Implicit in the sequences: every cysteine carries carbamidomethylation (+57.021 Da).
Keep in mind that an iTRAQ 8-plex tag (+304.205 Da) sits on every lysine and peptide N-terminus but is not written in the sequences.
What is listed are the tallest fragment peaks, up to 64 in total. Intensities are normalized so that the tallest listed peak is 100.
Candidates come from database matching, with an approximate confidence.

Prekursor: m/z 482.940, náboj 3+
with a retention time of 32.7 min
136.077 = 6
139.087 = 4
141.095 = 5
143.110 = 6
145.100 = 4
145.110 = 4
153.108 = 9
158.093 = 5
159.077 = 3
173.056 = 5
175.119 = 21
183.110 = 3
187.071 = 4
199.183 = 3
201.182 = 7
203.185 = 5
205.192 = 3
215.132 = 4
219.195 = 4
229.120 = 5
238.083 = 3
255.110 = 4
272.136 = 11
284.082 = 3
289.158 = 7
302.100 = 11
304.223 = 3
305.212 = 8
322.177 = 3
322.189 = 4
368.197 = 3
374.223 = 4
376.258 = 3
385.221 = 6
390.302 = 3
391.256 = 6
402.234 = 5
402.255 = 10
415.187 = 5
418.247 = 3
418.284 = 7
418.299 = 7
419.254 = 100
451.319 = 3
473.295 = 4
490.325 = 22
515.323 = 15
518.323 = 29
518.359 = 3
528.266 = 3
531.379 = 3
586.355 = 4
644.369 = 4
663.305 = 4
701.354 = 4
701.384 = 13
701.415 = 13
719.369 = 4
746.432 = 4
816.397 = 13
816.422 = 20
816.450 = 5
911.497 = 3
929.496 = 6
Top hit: NVLDGELLNR
Probability correct: 0.99
Bond coverage: 8 of 9
Fragment annotation:
175.119	y1 +R
289.158	y2 +N
515.323	y4 +LL
644.369	y5 +E
701.384	y6 +G
816.422	y7 +D
929.496	y8 +L
419.254	b1 +N
518.323	b2 +V
746.432	b4 +LD
158.093	y1-NH3
272.136	y2-NH3
385.221	y3-NH3
911.497	y8-H2O
391.256	a1
490.325	a2
159.077	internal-GE-CO
173.056	internal-DG
187.071	internal-GE
305.212	cleaved tag

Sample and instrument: The analysed material came from Felis catus. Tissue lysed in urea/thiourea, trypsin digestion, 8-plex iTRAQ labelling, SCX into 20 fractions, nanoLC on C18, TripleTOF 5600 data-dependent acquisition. Sample details: time: 7 days post-infection. Digestion enzyme: trypsin. The instrument in this experiment was TripleTOF 5600.